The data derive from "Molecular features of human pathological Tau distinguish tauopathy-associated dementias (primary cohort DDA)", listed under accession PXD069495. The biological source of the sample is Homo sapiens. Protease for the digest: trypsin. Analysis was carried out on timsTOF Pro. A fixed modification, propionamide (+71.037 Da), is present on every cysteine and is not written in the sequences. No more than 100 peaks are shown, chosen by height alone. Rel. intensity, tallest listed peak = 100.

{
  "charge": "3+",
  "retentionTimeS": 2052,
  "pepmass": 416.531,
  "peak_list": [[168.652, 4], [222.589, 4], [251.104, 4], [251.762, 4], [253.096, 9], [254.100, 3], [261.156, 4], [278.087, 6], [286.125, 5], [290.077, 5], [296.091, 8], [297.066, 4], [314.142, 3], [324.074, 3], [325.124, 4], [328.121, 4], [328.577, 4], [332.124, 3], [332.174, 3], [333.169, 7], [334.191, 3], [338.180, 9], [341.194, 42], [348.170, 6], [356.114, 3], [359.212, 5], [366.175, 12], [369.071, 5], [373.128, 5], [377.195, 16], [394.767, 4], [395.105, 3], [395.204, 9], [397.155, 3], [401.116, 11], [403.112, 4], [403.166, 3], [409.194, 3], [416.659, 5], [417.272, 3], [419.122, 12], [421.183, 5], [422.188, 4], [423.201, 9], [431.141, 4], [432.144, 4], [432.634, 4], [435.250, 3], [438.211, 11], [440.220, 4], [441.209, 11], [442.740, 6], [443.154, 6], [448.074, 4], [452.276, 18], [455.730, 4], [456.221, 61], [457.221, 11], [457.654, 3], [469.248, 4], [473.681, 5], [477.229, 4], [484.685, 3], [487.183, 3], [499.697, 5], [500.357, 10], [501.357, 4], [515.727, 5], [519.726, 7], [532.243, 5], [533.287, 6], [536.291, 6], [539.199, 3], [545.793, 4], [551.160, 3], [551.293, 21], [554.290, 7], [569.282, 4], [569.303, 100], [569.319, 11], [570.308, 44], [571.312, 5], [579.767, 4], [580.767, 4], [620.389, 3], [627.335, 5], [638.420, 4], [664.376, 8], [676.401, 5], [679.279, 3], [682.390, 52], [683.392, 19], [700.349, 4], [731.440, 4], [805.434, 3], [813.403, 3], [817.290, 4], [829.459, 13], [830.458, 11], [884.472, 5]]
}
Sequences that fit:
* EDCFILDHGK (99%)
Mods: only the fixed ones
Calculated monoisotopic mass: 1246.5652 Da
Bond coverage: 5 of 9
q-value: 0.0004
Specificity: one end was not made by the enzyme
Residues whose order the peaks leave open: E1-C3, H8-K10
Explained peaks: 253.10: internal-DH; 254.10: internal-DH 13C; 341.19: y3; 366.18: internal-LDH; 401.12: b3-H2O; 419.12: b3; 423.20: internal-LDHG; 438.21: y4-H2O; 456.22: y4; 457.22: y4 13C; 551.29: y5-H2O; 569.30: y5; 570.31: y5 13C; 571.31: y5 13C2; 664.38: y6-H2O; 679.28: b5; 682.39: y6; 683.39: y6 13C; 829.46: y7; 830.46: y7 13C